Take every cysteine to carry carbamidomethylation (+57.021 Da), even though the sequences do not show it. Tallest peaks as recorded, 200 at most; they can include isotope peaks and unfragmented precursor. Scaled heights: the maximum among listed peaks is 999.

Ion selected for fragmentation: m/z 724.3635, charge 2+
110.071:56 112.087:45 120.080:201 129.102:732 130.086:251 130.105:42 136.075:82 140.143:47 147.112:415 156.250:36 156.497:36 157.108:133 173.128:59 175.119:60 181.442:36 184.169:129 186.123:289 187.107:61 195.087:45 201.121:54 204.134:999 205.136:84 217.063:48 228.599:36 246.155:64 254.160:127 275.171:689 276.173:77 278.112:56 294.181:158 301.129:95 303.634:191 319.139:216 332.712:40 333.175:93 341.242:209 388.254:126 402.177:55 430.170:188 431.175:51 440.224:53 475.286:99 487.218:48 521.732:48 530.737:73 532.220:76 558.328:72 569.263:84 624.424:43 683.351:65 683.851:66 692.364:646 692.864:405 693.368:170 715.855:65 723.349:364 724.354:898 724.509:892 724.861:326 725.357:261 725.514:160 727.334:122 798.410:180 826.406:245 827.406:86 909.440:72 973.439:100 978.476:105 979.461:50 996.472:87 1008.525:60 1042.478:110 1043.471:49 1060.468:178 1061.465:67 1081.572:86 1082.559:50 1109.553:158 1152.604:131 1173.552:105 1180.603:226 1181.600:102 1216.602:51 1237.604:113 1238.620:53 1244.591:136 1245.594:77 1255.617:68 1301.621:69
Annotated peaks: y1 at 147.112, y2 at 204.134, y3 at 275.171, y4 at 388.254, y5 at 475.286, b2 at 254.160, b4 at 440.224, b5 at 569.263, b7 at 727.334, b8 at 826.406, b9 at 973.439, b9++ at 487.218, b10 at 1060.468, b10++ at 530.737, b11 at 1173.552, b12 at 1244.591, b13 at 1301.621, y1-H2O at 129.102, y1-NH3 at 130.086, y2-H2O at 186.123, y2-NH3 at 187.107, b9-CH4SO at 909.440, b10-CH4SO at 996.472, b10-H2O++ at 521.732, b11-CH4SO at 1109.553, a8 at 798.410, a12 at 1216.602, precursor-CH4SO++ at 692.364, precursor-NH3++ at 715.855, internal-TV-CO at 173.128, internal-TV at 201.121, immonium R-NH3 at 112.087, y1-H2O isotope at 130.105, y2 isotope at 205.136, y3 isotope at 276.173, precursor-CH4SO++ isotope at 692.864, precursor-CH4SO++ 2nd isotope at 693.368, b8 isotope at 827.406, b10 isotope at 1061.465, b12 isotope at 1245.594
ID: RPGEEGTVM[+15.9949]SLAGK
Estimated confidence: 99%
Elemental formula: C59H102N18O22S; Calculated monoisotopic mass: 1446.7137 Da; Mass error: -0.8 ppm; Share of listed intensity explained: 52%; Bonds covered: 10 of 13; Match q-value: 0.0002; Protein: Mitochondrial import receptor subunit TOM40 homolog (TOMM40, O96008); Location: 240-253; Precursor neutral mass: 1446.712 Da; Order taken from the database: R1-P2, G3-E4, G6-T7

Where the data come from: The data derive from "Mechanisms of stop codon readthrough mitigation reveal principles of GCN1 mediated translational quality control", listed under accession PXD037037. Species in the dataset: Caenorhabditis elegans and Homo sapiens. Cleaved with trypsin. Setup: Q Exactive HF, HCD.